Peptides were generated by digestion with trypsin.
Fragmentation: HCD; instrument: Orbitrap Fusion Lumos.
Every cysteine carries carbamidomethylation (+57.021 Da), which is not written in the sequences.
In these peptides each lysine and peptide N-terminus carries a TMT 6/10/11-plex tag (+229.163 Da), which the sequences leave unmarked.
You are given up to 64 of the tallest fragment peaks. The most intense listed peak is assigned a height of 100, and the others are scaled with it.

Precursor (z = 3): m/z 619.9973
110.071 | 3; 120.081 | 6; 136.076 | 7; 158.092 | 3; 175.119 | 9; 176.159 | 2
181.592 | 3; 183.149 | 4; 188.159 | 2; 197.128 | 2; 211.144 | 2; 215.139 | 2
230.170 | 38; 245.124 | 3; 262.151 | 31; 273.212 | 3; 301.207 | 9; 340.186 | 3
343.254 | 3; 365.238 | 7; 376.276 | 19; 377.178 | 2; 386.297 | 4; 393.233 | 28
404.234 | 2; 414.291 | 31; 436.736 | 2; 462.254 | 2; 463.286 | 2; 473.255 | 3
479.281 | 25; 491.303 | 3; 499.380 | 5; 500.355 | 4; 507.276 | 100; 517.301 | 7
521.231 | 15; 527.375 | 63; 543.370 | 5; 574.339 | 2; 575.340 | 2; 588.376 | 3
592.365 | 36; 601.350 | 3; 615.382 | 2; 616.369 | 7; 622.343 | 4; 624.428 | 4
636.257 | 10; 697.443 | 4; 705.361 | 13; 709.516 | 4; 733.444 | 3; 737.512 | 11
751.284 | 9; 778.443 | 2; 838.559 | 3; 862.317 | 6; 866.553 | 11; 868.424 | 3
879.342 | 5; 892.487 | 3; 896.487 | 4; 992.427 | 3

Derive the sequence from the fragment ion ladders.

For precursor m/z 619.9973 and charge 3+: neutral mass 1856.970 Da.

y-ion ladder, read starting at the C-terminus, from H2O plus a proton (19.018):
y1 175.119: +156.101 = R
y2 262.151: +87.032 = S
y3 377.178: +115.027 = D
y5 521.231: +144.053 = a gap that fits G + S (order open)
y6 636.257: +115.026 = D
y7 751.284: +115.027 = D
y8 879.342: +128.058 = Q
y9 992.427: +113.085 = L/I
Intact peptide (MH+) less the final y ion: 865.55 = a gap, not read here

Start at 1.007 (a proton) and follow the b series from the N-terminus:
b1 301.207: +300.200 = A with the terminal +229.16
b2 414.291: +113.084 = L/I
b3 527.375: +113.084 = L/I
b4 624.428: +97.053 = P
b5 737.512: +113.084 = L/I
b6 866.553: +129.041 = E

These singly charged ions give only part of the sequence: ALLPLELQDD(144.053 Da)DSR. L = Leu or Ile.

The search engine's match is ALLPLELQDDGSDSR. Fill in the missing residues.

144.053 = GS (calculated 144.053)
Its calculated mass is 1856.968 Da, and the precursor gives 1856.970.

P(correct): 0.99
Marked peaks:
| m/z | ion |
|---|---|
| 175.119 | y1 |
| 262.151 | y2 |
| 377.178 | y3 |
| 521.231 | y5 |
| 636.257 | y6 |
| 751.284 | y7 |
| 879.342 | y8 |
| 992.427 | y9 |
| 301.207 | b1 |
| 414.291 | b2 |
| 527.375 | b3 |
| 624.428 | b4 |
| 737.512 | b5 |
| 866.553 | b6 |
| 158.092 | y1-NH3 |
| 245.124 | y2-NH3 |
| 862.317 | y8-NH3 |
| 273.212 | a1 |
| 386.297 | a2 |
| 499.380 | a3 |
| 709.516 | a5 |
| 838.559 | a6 |
| 340.186 | internal PLE |
| 230.170 | whole tag |